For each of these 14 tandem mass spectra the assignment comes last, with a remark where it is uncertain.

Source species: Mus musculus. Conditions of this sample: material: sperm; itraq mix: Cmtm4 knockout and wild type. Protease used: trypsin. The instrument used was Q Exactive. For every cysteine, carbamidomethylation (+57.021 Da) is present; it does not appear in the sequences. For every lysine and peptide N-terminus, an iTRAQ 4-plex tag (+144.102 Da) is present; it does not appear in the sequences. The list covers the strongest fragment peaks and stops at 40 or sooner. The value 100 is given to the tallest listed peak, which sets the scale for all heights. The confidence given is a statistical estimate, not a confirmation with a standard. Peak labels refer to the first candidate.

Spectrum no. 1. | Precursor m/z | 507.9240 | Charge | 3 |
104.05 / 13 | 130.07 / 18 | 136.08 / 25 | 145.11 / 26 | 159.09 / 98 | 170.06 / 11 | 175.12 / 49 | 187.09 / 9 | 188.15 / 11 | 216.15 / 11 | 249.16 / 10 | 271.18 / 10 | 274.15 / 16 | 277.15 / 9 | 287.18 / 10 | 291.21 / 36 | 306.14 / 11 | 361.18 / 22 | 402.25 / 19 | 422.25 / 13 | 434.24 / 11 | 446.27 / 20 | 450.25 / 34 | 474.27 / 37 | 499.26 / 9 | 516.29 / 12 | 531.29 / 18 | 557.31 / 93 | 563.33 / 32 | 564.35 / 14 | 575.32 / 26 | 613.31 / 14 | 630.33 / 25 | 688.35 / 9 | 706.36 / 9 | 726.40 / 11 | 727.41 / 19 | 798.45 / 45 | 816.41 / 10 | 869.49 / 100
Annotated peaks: none made
Candidate: unidentified

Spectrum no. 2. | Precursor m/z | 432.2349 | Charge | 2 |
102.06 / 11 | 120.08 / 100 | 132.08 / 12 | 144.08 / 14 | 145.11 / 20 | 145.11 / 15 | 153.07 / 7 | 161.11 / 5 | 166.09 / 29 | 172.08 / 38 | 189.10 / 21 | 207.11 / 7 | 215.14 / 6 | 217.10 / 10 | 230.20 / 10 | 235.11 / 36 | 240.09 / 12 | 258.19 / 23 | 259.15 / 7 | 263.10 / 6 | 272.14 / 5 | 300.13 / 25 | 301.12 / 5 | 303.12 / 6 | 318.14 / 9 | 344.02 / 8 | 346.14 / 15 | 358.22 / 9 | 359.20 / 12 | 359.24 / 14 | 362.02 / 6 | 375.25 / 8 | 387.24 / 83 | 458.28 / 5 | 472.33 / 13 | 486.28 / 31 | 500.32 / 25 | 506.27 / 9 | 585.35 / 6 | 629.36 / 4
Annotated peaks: none made
Candidate: unassigned

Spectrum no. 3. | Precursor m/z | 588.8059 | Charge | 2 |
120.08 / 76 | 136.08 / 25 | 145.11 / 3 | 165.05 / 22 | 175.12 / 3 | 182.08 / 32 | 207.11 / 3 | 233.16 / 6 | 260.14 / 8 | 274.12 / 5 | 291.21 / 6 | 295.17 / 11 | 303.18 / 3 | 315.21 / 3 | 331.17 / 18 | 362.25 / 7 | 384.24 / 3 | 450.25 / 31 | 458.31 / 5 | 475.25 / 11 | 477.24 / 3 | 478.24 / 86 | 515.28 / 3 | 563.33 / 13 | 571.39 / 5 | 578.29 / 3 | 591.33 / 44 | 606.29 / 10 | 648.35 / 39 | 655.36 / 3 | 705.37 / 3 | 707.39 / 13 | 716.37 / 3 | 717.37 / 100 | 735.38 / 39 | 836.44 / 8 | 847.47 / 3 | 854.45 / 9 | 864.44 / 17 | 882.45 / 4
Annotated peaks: none made
Candidate: unassigned

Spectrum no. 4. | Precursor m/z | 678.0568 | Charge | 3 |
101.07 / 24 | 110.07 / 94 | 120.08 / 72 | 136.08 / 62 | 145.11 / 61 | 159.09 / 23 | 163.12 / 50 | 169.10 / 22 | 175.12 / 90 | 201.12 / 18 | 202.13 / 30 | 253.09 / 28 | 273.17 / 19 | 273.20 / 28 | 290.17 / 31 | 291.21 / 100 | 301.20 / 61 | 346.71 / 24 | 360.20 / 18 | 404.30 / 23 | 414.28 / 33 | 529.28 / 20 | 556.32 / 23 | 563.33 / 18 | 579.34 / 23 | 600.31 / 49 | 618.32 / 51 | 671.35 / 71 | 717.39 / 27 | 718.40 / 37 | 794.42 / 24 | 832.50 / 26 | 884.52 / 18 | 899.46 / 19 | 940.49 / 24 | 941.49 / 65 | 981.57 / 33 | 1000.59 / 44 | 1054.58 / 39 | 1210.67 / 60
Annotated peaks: none made
Candidate: unassigned

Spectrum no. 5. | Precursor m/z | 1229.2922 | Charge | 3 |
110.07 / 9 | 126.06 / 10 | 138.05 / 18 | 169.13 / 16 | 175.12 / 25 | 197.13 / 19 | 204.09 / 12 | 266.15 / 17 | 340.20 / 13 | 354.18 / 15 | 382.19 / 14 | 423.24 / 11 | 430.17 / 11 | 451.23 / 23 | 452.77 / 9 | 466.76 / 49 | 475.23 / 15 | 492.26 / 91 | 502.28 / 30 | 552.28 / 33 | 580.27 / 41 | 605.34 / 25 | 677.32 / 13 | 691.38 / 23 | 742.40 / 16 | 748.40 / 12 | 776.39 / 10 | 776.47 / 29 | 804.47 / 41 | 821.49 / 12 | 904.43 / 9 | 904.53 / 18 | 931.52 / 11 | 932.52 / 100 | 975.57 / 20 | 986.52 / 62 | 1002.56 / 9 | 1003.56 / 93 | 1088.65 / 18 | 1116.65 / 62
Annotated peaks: none made
Candidate: not identified

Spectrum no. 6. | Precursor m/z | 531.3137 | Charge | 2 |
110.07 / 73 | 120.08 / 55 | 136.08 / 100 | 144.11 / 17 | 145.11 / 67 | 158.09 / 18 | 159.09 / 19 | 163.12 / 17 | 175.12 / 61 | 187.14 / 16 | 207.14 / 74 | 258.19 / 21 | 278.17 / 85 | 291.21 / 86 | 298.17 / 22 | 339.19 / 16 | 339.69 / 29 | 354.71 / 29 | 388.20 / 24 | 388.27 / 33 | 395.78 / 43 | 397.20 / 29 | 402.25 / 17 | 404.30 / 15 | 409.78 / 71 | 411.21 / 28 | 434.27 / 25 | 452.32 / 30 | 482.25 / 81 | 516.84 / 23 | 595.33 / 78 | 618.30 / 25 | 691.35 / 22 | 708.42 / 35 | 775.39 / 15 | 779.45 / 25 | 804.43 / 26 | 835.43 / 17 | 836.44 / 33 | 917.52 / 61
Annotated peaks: intact tag 145.11 | y1 175.12 | y7 804.43 | y6 691.35 | b1 258.19 | Imm-W 159.09 | y1-17 158.09
Candidate: LISGWVSR
P(correct): 60%

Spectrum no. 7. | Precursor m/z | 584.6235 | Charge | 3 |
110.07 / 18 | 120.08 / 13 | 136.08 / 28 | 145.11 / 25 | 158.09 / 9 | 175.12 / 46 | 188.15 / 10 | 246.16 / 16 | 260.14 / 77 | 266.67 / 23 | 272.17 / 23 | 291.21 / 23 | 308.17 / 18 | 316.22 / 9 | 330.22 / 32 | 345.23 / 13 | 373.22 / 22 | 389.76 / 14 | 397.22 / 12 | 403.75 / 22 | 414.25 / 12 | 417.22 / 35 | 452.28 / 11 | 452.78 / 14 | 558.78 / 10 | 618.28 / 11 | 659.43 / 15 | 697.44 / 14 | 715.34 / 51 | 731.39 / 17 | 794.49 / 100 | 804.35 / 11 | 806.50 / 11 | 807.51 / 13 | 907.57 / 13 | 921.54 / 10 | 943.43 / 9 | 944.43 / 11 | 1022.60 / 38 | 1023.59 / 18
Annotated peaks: none made
Candidate: unassigned

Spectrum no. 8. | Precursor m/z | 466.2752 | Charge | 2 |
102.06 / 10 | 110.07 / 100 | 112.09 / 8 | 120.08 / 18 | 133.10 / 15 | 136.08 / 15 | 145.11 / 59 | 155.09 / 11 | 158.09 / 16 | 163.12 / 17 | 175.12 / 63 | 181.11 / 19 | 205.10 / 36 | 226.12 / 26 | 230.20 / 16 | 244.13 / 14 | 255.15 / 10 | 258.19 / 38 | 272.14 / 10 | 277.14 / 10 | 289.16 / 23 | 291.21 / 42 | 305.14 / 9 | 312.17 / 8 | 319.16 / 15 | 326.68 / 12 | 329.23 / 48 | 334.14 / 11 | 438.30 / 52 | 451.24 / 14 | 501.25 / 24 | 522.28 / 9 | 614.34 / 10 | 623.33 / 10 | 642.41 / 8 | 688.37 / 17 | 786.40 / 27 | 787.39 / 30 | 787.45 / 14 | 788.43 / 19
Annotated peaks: none made
Candidate: unknown

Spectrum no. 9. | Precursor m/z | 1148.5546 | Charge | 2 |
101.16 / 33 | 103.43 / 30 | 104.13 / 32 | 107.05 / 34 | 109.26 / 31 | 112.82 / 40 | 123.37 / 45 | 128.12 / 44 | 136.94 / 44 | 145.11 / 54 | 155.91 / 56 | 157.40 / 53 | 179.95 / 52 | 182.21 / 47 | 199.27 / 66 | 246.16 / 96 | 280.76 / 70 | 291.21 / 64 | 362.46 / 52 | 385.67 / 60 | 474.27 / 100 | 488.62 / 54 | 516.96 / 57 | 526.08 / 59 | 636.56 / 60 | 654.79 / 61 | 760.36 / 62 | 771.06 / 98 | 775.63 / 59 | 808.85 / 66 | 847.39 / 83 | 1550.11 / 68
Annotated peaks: none made
Candidate: unknown

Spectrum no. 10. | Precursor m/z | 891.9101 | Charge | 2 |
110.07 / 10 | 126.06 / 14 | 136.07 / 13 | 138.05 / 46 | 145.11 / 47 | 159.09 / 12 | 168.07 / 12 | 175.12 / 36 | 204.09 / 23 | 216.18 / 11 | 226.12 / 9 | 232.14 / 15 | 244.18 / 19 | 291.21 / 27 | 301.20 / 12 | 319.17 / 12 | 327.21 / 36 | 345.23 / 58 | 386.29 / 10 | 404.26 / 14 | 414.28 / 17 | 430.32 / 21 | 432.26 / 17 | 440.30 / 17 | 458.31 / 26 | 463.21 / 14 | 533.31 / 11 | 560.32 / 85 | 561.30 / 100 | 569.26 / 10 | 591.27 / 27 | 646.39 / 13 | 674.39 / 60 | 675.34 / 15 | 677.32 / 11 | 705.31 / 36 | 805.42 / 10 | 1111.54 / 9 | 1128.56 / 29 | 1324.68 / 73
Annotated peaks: none made
Candidate: not identified

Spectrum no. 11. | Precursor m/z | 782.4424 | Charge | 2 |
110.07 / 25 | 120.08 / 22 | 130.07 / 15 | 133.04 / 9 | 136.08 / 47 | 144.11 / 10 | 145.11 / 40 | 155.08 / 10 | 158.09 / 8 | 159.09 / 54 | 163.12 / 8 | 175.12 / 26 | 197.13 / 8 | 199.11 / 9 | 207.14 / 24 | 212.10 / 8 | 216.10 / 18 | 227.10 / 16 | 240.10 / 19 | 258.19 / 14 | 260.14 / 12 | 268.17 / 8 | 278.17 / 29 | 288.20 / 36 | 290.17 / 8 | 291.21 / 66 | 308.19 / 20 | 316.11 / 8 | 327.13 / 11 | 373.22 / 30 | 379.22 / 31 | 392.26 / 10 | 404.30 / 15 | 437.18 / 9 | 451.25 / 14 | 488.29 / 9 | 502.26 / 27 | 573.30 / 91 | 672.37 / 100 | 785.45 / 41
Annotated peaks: none made
Candidate: no reliable match

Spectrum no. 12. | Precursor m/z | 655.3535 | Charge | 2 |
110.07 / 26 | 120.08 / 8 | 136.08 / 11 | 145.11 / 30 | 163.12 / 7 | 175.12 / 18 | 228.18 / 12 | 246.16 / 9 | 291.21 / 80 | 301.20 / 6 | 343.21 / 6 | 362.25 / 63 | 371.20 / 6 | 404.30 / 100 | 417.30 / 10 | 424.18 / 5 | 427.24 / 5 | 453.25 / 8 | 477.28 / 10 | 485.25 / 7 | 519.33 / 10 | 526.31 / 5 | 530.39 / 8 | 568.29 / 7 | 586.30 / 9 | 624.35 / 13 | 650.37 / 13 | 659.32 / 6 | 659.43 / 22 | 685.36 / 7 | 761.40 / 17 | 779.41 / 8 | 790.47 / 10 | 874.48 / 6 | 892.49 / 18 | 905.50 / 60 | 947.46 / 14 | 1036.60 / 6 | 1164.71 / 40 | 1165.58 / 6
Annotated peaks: none made
Candidate: not identified

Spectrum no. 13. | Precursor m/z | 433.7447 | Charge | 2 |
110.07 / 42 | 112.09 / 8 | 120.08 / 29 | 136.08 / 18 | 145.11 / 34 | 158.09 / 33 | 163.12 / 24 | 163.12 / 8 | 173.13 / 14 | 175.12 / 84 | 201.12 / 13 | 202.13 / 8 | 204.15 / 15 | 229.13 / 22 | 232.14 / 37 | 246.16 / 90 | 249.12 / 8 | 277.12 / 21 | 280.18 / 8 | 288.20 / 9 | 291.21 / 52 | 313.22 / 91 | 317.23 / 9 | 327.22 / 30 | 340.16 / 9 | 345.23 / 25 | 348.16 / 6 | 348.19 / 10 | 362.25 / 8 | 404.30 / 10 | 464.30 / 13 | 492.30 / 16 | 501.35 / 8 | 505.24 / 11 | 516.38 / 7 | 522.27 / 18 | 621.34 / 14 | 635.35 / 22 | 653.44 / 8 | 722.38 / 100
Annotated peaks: none made
Candidate: no peptide assigned

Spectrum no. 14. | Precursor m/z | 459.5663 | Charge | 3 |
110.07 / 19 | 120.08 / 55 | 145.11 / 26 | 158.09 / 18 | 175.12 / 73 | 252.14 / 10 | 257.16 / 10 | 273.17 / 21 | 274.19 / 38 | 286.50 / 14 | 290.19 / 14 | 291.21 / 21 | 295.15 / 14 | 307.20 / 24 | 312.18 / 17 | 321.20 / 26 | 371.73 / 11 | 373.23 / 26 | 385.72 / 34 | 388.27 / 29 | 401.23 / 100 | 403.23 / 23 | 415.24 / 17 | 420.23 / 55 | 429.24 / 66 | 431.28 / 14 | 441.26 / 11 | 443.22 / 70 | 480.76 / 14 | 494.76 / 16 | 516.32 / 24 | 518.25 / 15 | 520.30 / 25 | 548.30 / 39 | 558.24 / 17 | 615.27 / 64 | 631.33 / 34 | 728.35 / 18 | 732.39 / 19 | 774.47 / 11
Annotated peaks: none made
Candidate: unknown